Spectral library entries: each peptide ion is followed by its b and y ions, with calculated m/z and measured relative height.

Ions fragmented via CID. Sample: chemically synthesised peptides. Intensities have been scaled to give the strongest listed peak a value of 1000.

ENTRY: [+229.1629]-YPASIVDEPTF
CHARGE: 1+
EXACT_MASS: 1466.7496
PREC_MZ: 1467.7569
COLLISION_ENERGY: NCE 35
#MZ,int,assignment
561.323,40,b3
648.355,110,b4
761.440,160,b5
860.508,190,b6
975.535,980,b7
1075.531,160,y10
1104.578,1000,b8
1201.630,30,b9
1302.678,100,b10

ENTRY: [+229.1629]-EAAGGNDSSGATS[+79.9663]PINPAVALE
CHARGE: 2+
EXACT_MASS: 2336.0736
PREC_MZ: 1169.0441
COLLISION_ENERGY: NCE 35
#MZ,int,assignment
431.250,41,y4
501.287,95,b3
502.287,41,y5
599.340,554,y6
713.383,203,y7
729.373,27,b6
844.400,108,b7
923.520,297,y9
931.432,257,b8
1018.464,176,b9
1075.485,284,b10
1090.518,203,y10
1146.522,351,b11
1191.566,95,y11
1247.570,311,b12
1262.603,41,y12
1319.624,135,y13
1414.568,81,b13
1624.705,446,b15
1738.748,1000,b16
1906.838,81,b18
1907.838,81,y20

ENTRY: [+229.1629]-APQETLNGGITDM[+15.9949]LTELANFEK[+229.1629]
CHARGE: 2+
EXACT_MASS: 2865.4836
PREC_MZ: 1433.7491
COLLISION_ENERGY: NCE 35
#MZ,int,assignment
505.318,308,y2
526.319,173,b3
652.387,615,y3
655.361,539,b4
756.409,250,b5
766.430,731,y4
778.397,96,y11^2
837.467,961,y5
869.493,404,b6
885.463,38,y13^2
950.551,942,y6
983.536,711,b7
1040.557,327,b8
1056.048,19,y17^2
1079.593,461,y7
1097.579,481,b9
1106.572,19,y18^2
1171.093,38,y19^2
1180.641,692,y8
1210.663,1000,b10
1283.649,904,y21^2
1293.725,423,y9
1311.711,327,b11
1440.761,154,y10
1555.787,308,y11
1573.773,96,b13
1656.835,365,y12
1686.857,250,b14
1769.919,38,y13
1787.905,77,b15
1826.941,96,y14
1883.962,539,y15
1916.947,231,b16
1998.005,269,y16